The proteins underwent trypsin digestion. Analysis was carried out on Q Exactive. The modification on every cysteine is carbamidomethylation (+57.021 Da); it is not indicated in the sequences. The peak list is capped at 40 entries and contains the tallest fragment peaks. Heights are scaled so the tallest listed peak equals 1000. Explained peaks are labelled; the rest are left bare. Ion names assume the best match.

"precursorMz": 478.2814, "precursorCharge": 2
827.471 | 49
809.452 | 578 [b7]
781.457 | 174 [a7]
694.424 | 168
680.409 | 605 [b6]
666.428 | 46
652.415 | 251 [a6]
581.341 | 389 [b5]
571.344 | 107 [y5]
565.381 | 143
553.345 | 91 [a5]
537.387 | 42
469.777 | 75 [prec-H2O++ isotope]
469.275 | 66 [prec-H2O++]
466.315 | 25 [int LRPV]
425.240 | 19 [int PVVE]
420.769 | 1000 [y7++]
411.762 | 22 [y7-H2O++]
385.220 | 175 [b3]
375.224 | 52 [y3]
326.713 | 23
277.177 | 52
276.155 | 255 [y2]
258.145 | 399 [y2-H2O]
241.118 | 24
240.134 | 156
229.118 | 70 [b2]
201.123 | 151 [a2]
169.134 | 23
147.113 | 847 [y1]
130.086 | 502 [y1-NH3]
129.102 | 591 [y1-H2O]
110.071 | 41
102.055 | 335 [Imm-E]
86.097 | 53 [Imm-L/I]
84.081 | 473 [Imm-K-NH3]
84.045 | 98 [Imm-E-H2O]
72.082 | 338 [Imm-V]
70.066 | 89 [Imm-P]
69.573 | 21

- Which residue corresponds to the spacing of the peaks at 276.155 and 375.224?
  The difference is 99.069, which corresponds to valine (V), residue mass 99.068.

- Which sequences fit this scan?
  DLRPVVEK (high, 99%)

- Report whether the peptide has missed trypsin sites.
  Missed cleavages: none.

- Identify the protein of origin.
  Large ribosomal subunit protein bL17 (rplQ, A0A9W6LTB5, Methylocystis echinoides), residues 43 to 50; it is shared, with other genes numbering 1.